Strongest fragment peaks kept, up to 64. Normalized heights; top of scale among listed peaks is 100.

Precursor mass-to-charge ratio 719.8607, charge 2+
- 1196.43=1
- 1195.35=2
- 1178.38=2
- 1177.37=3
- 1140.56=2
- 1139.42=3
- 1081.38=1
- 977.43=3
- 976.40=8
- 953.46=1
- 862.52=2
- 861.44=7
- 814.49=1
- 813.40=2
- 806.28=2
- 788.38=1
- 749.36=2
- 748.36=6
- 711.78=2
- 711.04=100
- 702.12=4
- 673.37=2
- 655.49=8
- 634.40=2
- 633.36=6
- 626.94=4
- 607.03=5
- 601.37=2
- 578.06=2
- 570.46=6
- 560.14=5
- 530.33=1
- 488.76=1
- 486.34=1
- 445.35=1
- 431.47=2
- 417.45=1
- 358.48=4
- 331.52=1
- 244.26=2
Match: EGLYDLDFKNPK
Reliability: confident
Theoretical neutral mass: 1437.7140 Da
Source protein: Enolase (BEMITA_LOCUS13484, A0A7S5HG60)
Location: 254-265
Taxon: Bemisia tabaci
Assigned peaks: 431.47 -> y7²⁺, 560.14 -> b5-H2O, 570.46 -> y9²⁺, 626.94 -> y10²⁺, 633.36 -> y5, 634.40 -> y5+i, 655.49 -> y11²⁺, 711.04 -> parent-H2O²⁺, 748.36 -> y6, 749.36 -> y6+i, 806.28 -> b7, 861.44 -> y7, 862.52 -> y7+i, 976.40 -> y8, 977.43 -> y8+i, 1139.42 -> y9, 1140.56 -> y9+i, 1177.37 -> b10-H2O, 1195.35 -> b10, 1196.43 -> b10+i

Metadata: Source organism: Bemisia tabaci. Recorded for this sample: material: whole adult insects; medium: cotton seedlings. Proteolysis: trypsin. For these measurements the instrument was LTQ Orbitrap Velos. Low-resolution MS/MS; allow 0.5 m/z on fragment masses.